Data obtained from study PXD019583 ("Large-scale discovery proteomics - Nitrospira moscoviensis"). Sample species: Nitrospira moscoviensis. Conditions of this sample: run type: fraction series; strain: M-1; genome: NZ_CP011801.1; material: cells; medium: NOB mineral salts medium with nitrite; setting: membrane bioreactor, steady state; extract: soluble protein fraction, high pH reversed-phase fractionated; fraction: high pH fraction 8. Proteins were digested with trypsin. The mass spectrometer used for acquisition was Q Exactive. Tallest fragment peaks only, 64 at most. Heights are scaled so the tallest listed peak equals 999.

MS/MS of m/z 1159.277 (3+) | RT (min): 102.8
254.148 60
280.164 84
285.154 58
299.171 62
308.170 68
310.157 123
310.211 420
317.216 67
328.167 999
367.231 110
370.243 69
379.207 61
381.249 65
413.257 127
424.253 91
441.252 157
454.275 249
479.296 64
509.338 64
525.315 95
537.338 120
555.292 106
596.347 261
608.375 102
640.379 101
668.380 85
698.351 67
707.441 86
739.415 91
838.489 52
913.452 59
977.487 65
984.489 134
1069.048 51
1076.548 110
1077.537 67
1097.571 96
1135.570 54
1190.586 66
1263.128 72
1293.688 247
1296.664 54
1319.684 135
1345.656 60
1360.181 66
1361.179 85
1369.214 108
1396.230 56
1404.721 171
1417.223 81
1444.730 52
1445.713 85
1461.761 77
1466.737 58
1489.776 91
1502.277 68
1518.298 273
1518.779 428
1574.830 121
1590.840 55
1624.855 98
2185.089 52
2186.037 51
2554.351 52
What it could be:
1. MPVLGGLAVLQEMNERFPTVPVIAMADAAHVAK - 0.99
Mods: none; Calculated mass: 3474.8190 Da; Explained intensity: 70%; Bonds covered: 18 of 32; From protein: Response regulatory domain-containing protein (NITMOv2_4041, A0A0K2GHK2); Order not fixed by the main ion series: M1-V3, Q11-M13, N14-F17, P18-V20, P21-V22, M25-D27, V31-K33
Fragment ions:
254.148 60 unassigned
280.164 84 unassigned
285.154 58 unassigned
299.171 62 internal GGLA
308.170 68 internal AHV
310.157 123 b3-H2O+
310.211 420 internal PVL
317.216 67 y3+
328.167 999 b3+
367.231 110 internal PVLG
370.243 69 unassigned
379.207 61 internal AAHV
381.249 65 internal PVIA
413.257 127 a4+
424.253 91 internal PVLGG
441.252 157 b4+
454.275 249 y4+
479.296 64 unassigned
509.338 64 unassigned
525.315 95 y5+
537.338 120 internal PVLGGL
555.292 106 b6+
596.347 261 y6+
608.375 102 unassigned
640.379 101 a7+
668.380 85 b7+
698.351 67 unassigned
707.441 86 unassigned
739.415 91 b8+
838.489 52 b9+
913.452 59 y9+
977.487 65 unassigned
984.489 134 y10+
1069.048 51 y20++
1076.548 110 unassigned
1077.537 67 unassigned
1097.571 96 y11+
1135.570 54 unassigned
1190.586 66 y22-NH3++
1263.128 72 y23++
1293.688 247 y13+
1296.664 54 unassigned
1319.684 135 y24++
1345.656 60 unassigned
1360.181 66 y25-H2O++
1361.179 85 unassigned
1369.214 108 y25++
1396.230 56 y26-NH3++
1404.721 171 y26++
1417.223 81 unassigned
1444.730 52 unassigned
1445.713 85 unassigned
1461.761 77 unassigned
1466.737 58 unassigned
1489.776 91 y28++
1502.277 68 unassigned
1518.298 273 y29++
1518.779 428 unassigned
1574.830 121 y30++
1590.840 55 y16+
1624.855 98 unassigned
2185.089 52 unassigned
2186.037 51 unassigned
2554.351 52 unassigned